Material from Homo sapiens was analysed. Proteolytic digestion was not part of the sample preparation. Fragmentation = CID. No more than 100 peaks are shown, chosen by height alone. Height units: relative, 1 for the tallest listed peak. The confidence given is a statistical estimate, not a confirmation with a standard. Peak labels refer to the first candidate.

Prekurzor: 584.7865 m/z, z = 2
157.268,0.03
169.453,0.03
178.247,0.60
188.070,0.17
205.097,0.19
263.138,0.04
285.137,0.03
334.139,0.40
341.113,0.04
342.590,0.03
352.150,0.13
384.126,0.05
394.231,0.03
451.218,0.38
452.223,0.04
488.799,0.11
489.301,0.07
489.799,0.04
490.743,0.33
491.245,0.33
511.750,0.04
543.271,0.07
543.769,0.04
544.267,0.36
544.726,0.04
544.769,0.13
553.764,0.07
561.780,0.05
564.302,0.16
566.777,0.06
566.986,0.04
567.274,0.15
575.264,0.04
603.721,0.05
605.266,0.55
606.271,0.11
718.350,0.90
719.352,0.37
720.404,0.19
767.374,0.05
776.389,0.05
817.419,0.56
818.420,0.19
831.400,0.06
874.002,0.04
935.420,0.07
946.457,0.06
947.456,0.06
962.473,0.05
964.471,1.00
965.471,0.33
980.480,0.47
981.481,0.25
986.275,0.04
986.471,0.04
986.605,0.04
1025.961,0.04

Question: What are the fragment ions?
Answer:
* 964.471 = b8
* 718.350 = y5
* 817.419 = y6
* 605.266 = y4
* 980.480 = y7
* 334.139 = y2
* 451.218 = b4
* 719.352 = y5 iso1
* 965.471 = b8 iso1
* 491.245 = y7^2 iso1
* 490.743 = y7^2
* 981.481 = y7 iso1
* 720.404 = b6
* 205.097 = y1
* 818.420 = y6 iso1
* 564.302 = b5
* 352.150 = b3
* 606.271 = y4 iso1
* 946.457 = b8-H2O
* 947.456 = b8-H2O iso1
* 962.473 = y7-H2O
* 452.223 = b4 iso1
* 263.138 = internal YV

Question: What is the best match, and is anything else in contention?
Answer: {"STYVIRDEW": "secure, 99%"}

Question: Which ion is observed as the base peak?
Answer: The ion observed at m/z 964.471 is b8. It represents the first 8 residues (STYVIRDE), charge 1+.